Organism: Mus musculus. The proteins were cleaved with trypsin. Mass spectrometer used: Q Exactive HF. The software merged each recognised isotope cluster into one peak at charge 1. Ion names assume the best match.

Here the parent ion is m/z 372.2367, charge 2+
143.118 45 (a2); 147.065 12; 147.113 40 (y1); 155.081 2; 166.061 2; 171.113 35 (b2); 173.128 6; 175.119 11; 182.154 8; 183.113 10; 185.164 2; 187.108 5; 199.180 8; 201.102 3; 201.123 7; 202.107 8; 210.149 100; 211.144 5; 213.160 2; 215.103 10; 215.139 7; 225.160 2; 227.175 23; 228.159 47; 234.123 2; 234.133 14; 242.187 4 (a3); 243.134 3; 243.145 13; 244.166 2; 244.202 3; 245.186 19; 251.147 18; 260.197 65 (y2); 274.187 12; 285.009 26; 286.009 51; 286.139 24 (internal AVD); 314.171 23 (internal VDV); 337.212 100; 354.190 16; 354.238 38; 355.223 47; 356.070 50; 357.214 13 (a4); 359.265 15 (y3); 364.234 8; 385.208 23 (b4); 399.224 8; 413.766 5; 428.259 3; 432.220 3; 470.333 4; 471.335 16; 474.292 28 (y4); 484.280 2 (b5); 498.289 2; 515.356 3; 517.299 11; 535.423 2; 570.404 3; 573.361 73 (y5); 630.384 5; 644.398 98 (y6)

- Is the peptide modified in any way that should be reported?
  No modifications to list.

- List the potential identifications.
  VAVDVLK
Assignment confidence: 0.95
Lower-ranked matches: VAVDVIK (0.05)
The I/L forms fit the peaks equally well.

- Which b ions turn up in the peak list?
  b2, b4 and b5.

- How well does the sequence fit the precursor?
  A theoretical m/z of 372.2367 puts the error at -0.1 ppm.

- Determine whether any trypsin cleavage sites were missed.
  There are none.

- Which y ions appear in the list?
  y1, y2, y3, y4, y5 and y6.